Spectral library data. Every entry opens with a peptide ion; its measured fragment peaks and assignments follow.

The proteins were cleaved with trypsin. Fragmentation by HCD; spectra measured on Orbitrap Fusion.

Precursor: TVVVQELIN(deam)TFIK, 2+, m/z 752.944
110.072 7
120.082 17 Imm-F
128.461 4
129.104 17 y1-H2O
130.088 11 y1-NH3
131.057 4
133.087 11
136.077 28
147.114 20 y1
159.093 10
171.151 17 internal VV-CO
173.130 89 a2
175.121 13
177.393 5
184.436 6
187.111 6
187.146 6
197.130 8
199.146 10 internal VV
199.181 5
201.126 100 b2
228.136 8 internal VQ
233.169 7
255.172 6
260.202 12 y2
282.182 6 b3-H2O
295.402 6
300.195 54 b3
310.788 6
327.210 7
346.144 6 internal N(deam)TF-H2O
357.180 10 internal VQE
364.155 9 internal N(deam)TF
407.270 13 y3
408.196 7
470.266 8 internal VQEL
508.320 41 y4
544.809 13 y9-H2O++
623.349 51 y5
711.444 9
736.435 27 y6
849.516 20 y7
978.561 25 y8
1089.601 16 y9-NH3
1106.624 38 y9
1107.643 8
1205.695 29 y10
1304.759 19 y11
Assignment confidence: 0.99